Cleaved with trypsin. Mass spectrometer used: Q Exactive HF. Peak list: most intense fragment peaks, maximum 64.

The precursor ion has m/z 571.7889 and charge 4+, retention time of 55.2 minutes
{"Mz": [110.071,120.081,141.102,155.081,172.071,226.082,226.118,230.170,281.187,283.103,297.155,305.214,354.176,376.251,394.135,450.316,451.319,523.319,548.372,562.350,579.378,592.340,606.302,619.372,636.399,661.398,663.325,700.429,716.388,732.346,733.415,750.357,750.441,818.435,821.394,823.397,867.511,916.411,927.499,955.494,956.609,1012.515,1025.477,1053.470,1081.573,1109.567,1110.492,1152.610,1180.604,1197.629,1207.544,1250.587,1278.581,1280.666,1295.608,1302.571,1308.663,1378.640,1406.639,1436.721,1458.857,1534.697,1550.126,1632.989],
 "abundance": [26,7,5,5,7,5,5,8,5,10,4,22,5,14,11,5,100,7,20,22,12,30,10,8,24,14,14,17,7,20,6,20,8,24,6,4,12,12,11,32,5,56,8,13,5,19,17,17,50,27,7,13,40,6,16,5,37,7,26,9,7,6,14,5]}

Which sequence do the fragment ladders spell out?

Precursor neutral mass is 2283.126 Da (m/z 571.7889, charge state 4+).

y series, read from the C-terminus, beginning at water plus a proton (19.018):
y1 451.319: +432.301 = K(+304.21)
y2 579.378: +128.059 = Q
y3 636.399: +57.021 = G
y4 750.441: +114.042 = N
Beyond the last y ion, up to the whole peptide (MH+): 1533.69 = an open gap

From the N-terminus, the b series, with one proton (1.007) as its origin:
b1 376.251: +375.244 = A with the terminal +304.21
b2 523.319: +147.068 = F
b ion 916.411: +393.092 = an open gap
b ion 1053.470: +137.059 = H
b ion 1110.492: +57.022 = G
b ion 1207.544: +97.052 = P
b ion 1278.581: +71.037 = A
b ion 1406.639: +128.058 = Q
b ion 1534.697: +128.058 = Q

Together the steps give [+304.2071]-AF[gap 393.092]HGPAQQNGQK[+304.2071], with each open stretch written as its mass.

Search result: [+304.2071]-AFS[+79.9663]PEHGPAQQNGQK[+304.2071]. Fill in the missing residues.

393.092: S[+79.9663]PE, 393.094 by calculation
The peptide's calculated mass is 2283.129 Da.

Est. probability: 99%
Fragment matches: 451.319 y1, 1012.515 b7-H3PO4, 1180.604 b9-H3PO4, 1278.581 b9, 1308.663 b10-H3PO4, 955.494 b6-H3PO4, 592.340 b3-H3PO4, 1406.639 b10, 110.071 imm. H, 818.435 b5-H3PO4, 636.399 y3, 562.350 y2-NH3, 305.214 cleaved tag, 1109.567 b8-H3PO4, 1110.492 b7, 376.251 b1, 1053.470 b6, 1250.587 a9, 579.378 y2, 916.411 b5, 1436.721 b11-H3PO4, 750.441 y4, 1025.477 a6, 619.372 y3-NH3, 1207.544 b8, 172.071 internal-NG, 1378.640 a10, 523.319 b2, 120.081 imm. F, 733.415 y4-NH3, 1534.697 b11, 155.081 internal-GP, 226.118 internal-GPA, 354.176 internal-GPAQ, 297.155 internal-PAQ